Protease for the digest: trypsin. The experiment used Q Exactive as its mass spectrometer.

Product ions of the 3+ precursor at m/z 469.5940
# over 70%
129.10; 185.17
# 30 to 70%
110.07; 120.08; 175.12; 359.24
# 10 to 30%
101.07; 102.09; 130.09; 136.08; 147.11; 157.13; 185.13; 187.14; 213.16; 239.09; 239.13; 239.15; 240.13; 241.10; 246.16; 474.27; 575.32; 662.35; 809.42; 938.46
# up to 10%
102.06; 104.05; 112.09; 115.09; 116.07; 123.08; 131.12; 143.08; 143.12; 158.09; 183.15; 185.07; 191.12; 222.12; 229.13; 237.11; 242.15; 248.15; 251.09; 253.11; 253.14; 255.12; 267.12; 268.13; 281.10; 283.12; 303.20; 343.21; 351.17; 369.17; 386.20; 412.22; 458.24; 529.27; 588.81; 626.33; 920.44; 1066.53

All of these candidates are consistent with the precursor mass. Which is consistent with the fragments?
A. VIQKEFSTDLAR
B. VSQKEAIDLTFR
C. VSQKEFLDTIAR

Choice A, VIQKEFSTDLAR.

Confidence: 0.99
Annotated peaks: y_1 (175.12); y_2 (246.16); y_3 (359.24); y_4 (474.27); y_5 (575.32); y_6 (662.35); y_7 (809.42); y_8 (938.46); b_2 (213.16); y_1-NH3 (158.09); y_2-NH3 (229.13); y_10-H2O++ (588.81); a_2 (185.17); int. LA-CO (157.13); int. LA (185.13); int. IQ (242.15); int. QKE (386.20); immonium Q (101.07); immonium E (102.06); immonium R-NH3 (112.09); immonium F (120.08)